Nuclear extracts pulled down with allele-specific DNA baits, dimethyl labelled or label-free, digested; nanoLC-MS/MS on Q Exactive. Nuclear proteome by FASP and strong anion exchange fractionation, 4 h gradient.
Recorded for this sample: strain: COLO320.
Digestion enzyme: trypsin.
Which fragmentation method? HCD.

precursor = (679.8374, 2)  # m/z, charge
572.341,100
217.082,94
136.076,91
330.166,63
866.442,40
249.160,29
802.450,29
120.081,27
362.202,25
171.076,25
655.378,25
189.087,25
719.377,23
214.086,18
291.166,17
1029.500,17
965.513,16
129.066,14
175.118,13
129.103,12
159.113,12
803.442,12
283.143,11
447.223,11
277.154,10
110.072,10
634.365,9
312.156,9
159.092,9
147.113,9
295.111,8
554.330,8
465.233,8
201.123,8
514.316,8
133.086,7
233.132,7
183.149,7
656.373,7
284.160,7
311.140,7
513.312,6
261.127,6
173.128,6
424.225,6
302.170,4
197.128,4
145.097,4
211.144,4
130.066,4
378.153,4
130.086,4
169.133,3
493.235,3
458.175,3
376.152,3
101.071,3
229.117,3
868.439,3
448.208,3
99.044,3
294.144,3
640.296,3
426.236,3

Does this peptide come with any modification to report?
Modified: yes (oxidation on M6).

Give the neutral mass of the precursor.
1357.660 Da, which is the difference m/z − 1.00728 multiplied by 2.

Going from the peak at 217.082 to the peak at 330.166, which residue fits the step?
A gap of 113.084 fits leucine or isoleucine (L/I), residue mass 113.084.

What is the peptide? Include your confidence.
1. TDLYFM[+15.9949]PLAGSK (prob. 99%)

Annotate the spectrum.
572.341 [y6] | 217.082 [b2] | 136.076 [immonium Y] | 330.166 [b3] | 866.442 [y8] | 249.160 [LY-CO internal] | 802.450 [y8-CH4SO] | 120.081 [immonium F] | 362.202 [y4] | 655.378 [y7-CH4SO] | 189.087 [a2] | 719.377 [y7] | 291.166 [y3] | 1029.500 [y9] | 965.513 [y9-CH4SO] | 129.066 [AG internal] | 129.103 [y1-H2O] | 283.143 [YF-CO internal] | 277.154 [LY internal] | 312.156 [b3-H2O] | 147.113 [y1] | 295.111 [FM[+15.9949] internal] | 554.330 [y6-H2O] | 465.233 [a4] | 201.123 [DL-CO internal] | 183.149 [PL-CO internal] | 311.140 [YF internal] | 424.225 [LYF internal] | 302.170 [a3] | 211.144 [PL internal] | 130.086 [y1-NH3] | 493.235 [b4] | 458.175 [YFM[+15.9949] internal] | 101.071 [AG-CO internal] | 229.117 [DL internal] | 640.296 [b5] | 426.236 [PLAGS internal]